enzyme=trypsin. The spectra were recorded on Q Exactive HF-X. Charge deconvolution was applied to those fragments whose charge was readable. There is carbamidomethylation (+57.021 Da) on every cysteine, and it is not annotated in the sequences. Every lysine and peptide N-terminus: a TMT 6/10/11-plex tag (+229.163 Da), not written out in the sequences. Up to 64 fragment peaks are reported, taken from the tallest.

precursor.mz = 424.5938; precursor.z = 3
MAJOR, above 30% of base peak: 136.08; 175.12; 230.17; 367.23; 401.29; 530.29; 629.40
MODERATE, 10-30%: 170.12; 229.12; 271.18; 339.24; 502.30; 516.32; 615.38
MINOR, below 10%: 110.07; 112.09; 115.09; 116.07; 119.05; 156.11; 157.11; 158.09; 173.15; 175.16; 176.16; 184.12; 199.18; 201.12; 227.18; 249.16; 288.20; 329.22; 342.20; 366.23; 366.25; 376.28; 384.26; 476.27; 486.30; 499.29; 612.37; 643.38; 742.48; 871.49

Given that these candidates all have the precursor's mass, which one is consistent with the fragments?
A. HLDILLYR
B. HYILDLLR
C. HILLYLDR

HYILDLLR, choice B. b and y ions that find a matching peak: 3 for A, 11 for B and 3 for C.

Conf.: 99%
Matched peaks: 175.12 [y1] | 288.20 [y2] | 401.29 [y3] | 516.32 [y4] | 629.40 [y5] | 742.48 [y6] | 367.23 [b1] | 184.12 [b1(2+)] | 530.29 [b2] | 643.38 [b3] | 871.49 [b5] | 157.11 [y1-18] | 158.09 [y1-17] | 271.18 [y2-17] | 384.26 [y3-17] | 499.29 [y4-17] | 612.37 [y5-17] | 339.24 [a1] | 502.30 [a2] | 615.38 [a3] | 199.18 [int. IL-28] | 201.12 [int. LD-28] | 227.18 [int. IL] | 229.12 [int. LD] | 342.20 [int. ILD] | 110.07 [imm. H] | 112.09 [imm. R-17] | 136.08 [imm. Y] | 230.17 [intact tag]